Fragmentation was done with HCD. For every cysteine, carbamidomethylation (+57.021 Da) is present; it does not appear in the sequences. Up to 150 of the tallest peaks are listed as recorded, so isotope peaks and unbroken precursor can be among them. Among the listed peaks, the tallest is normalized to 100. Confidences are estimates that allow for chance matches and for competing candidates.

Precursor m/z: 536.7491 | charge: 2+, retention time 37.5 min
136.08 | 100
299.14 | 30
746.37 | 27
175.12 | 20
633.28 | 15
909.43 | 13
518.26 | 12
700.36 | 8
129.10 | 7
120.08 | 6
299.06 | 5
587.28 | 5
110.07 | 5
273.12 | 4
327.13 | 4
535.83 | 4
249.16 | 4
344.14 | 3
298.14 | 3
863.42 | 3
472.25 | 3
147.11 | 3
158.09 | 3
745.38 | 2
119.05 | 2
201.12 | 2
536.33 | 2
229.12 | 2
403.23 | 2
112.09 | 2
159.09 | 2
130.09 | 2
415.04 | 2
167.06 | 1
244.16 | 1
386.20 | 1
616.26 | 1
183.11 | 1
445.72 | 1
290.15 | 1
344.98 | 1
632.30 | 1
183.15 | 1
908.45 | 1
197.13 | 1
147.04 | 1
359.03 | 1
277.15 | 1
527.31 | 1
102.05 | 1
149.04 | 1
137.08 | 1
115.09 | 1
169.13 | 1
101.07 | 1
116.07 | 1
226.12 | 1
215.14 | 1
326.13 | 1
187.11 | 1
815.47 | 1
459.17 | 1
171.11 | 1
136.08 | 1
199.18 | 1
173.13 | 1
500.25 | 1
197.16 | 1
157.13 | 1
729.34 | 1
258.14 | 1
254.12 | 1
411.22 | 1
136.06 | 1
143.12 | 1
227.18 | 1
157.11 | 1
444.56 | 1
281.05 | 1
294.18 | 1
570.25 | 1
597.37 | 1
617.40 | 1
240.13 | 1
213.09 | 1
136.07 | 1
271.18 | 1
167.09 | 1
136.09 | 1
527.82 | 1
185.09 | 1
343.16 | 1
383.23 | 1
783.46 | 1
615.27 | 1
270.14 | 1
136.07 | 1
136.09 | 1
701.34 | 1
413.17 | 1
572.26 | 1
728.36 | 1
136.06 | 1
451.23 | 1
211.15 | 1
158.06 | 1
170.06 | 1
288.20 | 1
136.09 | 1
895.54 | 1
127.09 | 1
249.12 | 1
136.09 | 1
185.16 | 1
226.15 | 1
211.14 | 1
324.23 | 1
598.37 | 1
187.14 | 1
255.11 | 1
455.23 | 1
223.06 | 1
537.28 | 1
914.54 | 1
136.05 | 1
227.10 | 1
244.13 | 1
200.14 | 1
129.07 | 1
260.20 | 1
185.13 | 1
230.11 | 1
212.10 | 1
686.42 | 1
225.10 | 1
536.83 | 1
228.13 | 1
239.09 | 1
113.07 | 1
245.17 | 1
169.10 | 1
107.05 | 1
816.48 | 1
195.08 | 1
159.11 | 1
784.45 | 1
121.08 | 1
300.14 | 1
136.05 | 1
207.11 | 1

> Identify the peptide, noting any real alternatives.
* YYLN(+0.98)DLDR | 99%

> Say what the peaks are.
Imm-R-17 at 112.09 | Imm-Y at 136.08 | y1-18 at 157.11 | y1-17 at 158.09 | y1 at 175.12 | internal LN(+0.98)-28 at 201.12 | internal LN(+0.98) at 229.12 | internal YL-28 at 249.16 | y2-17 at 273.12 | internal YL at 277.15 | y2 at 290.15 | a2 at 299.14 | a2+i at 300.14 | b2 at 327.13 | internal LN(+0.98)D at 344.14 | y3-17 at 386.20 | y3 at 403.23 | internal N(+0.98)DLD at 459.17 | y4-18 at 500.25 | y4 at 518.26 | y5-18 at 615.27 | y5-17 at 616.26 | y5 at 633.28 | y6-18 at 728.36 | y6-17 at 729.34 | y6 at 746.37 | y7 at 909.43